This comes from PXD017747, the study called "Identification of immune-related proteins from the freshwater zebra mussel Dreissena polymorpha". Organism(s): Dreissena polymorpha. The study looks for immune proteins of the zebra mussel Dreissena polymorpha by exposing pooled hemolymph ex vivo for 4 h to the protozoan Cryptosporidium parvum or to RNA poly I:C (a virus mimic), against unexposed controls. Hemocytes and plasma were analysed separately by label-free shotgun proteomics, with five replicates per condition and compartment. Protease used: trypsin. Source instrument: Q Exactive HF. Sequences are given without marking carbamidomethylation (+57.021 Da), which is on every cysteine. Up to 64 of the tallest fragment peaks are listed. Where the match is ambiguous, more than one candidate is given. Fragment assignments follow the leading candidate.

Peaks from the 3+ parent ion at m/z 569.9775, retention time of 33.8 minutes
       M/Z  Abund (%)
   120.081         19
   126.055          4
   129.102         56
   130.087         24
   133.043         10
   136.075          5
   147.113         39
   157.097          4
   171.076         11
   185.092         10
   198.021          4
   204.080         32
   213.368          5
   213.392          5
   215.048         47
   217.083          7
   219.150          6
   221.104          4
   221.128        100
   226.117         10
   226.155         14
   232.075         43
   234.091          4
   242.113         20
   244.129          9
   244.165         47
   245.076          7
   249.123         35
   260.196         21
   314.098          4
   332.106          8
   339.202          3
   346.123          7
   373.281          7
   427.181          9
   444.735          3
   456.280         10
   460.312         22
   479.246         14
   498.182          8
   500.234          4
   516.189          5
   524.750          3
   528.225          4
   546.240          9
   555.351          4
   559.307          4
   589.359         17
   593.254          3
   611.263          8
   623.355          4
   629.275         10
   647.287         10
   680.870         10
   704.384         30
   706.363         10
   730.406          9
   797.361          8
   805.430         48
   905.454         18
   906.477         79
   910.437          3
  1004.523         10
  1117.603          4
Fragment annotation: y1 +K (147.113), y2 +P (244.165), y6 (706.363), y8 +AQ (905.454), y9 +V (1004.523), y10 +L (1117.603), y10++ (559.307), y11++ +K (623.355), y12++ +D (680.870), y13++ +V (730.406), b2 +TF (249.123), y1-H2O (129.102), y1-NH3 (130.087), y2-H2O (226.155), a2 (221.128), int(VDKL) (456.280), imm F (120.081)
Top candidate: TFVDKLVAQHSTHPK (0.99)
PTMs: none; Elemental formula: C77H122N22O22; Explained intensity: 41%; Bonds covered: 9 of 14; Order taken from the database: T1-F2, A8-Q9, H10-H13